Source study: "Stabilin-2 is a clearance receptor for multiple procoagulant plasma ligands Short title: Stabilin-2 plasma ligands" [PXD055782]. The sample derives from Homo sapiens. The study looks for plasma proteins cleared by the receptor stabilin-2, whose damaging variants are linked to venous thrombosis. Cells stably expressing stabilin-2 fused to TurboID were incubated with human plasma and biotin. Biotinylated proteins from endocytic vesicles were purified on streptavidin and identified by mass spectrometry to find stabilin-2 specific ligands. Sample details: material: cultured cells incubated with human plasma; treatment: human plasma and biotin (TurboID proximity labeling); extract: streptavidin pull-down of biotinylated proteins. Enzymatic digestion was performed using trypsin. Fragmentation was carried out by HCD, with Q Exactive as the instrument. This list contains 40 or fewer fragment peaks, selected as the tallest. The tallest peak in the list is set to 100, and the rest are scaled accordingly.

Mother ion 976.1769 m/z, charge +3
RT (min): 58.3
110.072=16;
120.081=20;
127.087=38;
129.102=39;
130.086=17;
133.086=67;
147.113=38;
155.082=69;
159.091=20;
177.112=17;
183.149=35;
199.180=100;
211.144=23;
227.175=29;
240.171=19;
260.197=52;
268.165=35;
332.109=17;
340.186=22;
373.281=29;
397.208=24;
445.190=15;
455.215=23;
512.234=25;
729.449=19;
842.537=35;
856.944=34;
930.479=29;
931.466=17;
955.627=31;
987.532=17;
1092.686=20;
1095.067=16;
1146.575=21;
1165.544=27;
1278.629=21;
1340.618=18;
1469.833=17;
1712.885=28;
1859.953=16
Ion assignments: 147.113 y1 | 260.197 y2 | 373.281 y3 | 729.449 y6 | 842.537 y7 | 955.627 y8 | 1092.686 y9 | 1712.885 y14 | 856.944 y14^2 | 1859.953 y15 | 930.479 y15^2 | 1095.067 y18^2 | 227.175 b2 | 129.102 y1-H2O | 130.086 y1-NH3 | 199.180 a2 | 127.087 internal GP-CO | 155.082 internal GP | 183.149 internal PL-CO | 211.144 internal PL | 268.165 internal IGP | 332.109 internal EDS | 340.186 internal PLE | 397.208 internal GPLE | 445.190 internal LEDS | 455.215 internal PLED | 110.072 imm(H) | 120.081 imm(F)
Peptide call: IIGPLEDSELFN[Deamidated]QDDFHLLENIILK, probability 75% / IIGPLEDSELFNQ[Deamidated]DDFHLLENIILK, probability 10%
These differ only in where the modification sits.
Measured neutral mass: 2925.509 Da